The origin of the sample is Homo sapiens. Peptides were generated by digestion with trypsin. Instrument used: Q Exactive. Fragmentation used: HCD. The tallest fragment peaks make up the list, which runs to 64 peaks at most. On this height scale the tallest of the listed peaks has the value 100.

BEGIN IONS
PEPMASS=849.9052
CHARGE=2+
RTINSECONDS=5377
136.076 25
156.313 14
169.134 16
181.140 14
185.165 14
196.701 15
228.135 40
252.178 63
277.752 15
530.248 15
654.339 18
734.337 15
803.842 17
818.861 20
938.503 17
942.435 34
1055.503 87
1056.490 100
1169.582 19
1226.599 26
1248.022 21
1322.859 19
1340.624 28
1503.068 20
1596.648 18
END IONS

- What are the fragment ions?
  y10 at 1056.490; y2 at 252.178; b2 at 228.135; y9 at 942.435; y13 at 1340.624; y12 at 1226.599; y11 at 1169.582; y6 at 654.339; b5 at 530.248; y1 at 181.140

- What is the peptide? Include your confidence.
  INMNGINNSSGMVDAR[+6.0201] (99%)